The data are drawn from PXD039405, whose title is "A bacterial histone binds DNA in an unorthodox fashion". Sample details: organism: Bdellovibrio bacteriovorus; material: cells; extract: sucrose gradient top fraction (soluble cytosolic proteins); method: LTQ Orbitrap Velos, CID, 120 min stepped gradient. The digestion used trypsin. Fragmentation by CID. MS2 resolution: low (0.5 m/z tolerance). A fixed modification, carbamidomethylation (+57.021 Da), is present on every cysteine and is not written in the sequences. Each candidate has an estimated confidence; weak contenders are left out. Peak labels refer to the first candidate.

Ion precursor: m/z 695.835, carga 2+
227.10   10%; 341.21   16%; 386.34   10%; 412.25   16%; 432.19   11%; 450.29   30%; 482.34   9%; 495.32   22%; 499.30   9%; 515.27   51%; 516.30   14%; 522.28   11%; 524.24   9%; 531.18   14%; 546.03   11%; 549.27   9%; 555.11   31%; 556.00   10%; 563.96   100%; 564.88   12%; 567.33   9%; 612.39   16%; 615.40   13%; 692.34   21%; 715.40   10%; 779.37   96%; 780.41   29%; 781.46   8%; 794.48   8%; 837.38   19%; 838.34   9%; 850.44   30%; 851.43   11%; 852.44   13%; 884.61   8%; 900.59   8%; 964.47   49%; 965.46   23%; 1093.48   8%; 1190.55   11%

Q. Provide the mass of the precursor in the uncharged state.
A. Evaluating 2 × (m/z − 1.00728) gives 1389.655 Da.

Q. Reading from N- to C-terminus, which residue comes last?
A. R (arginine).

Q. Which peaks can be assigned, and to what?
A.
450.29	y3 +QM[Oxidation]R
692.34	y5 +LE
779.37	y6 +S
850.44	y7 +A
964.47	y8 +N
1093.48	y9 +E
1190.55	y10 +P
612.39	b6
432.19	y3-H2O
524.24	b5-NH3
794.48	b8-H2O
780.41	y6 isotope
851.43	y7 isotope
965.46	y8 isotope

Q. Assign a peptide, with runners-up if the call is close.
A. LSPENASLEQM[Oxidation]R
Probability: 99%